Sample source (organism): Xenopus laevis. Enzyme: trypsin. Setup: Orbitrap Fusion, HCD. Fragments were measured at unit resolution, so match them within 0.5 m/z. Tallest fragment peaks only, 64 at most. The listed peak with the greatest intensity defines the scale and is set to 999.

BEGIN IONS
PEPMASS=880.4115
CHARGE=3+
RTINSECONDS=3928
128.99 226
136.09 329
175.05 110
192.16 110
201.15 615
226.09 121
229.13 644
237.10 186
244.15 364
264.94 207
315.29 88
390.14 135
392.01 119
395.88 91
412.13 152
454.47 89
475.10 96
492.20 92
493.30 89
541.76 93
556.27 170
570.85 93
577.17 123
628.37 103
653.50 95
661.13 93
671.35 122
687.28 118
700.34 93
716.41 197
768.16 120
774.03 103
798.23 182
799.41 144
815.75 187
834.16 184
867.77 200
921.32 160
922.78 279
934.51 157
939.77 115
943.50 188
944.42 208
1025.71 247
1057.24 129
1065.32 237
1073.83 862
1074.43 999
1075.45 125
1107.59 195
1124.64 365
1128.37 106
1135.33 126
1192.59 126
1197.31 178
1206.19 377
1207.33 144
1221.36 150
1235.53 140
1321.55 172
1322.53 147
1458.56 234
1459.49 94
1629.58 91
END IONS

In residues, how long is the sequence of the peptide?
The peptide is 24 residues long.

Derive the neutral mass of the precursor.
Neutral mass: 2638.213 Da; formula: (m/z − 1.00728) × 3.

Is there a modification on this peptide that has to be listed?
No, none to report.

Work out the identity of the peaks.
m/z 244.15: y2 +PK
m/z 315.29: y3 +A
m/z 412.13: y4 +P
m/z 556.27: y6 +GS
m/z 671.35: y7 +D
m/z 834.16: y8 +Y
m/z 921.32: y9 +S
m/z 1135.33: y11 +DV
m/z 1321.55: y13 +SV
m/z 661.13: y13²⁺
m/z 1458.56: y14 +H
m/z 944.42: y18²⁺
m/z 1025.71: y19²⁺ +Y
m/z 1074.43: y20²⁺ +P
m/z 716.41: y20³⁺
m/z 1124.64: y21²⁺ +T
m/z 1206.19: y22²⁺ +Y
m/z 229.13: b2 +VE
m/z 392.01: b3 +Y
m/z 128.99: y1-H2O
m/z 226.09: y2-H2O
m/z 475.10: b4-H2O
m/z 201.15: a2
m/z 136.09: immonium Y
m/z 1322.53: y13 M+1
m/z 1459.49: y14 M+1

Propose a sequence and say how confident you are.
  VEYTPYEEGIHSVDVSYDGSPAPK: very strong

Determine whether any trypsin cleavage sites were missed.
Zero.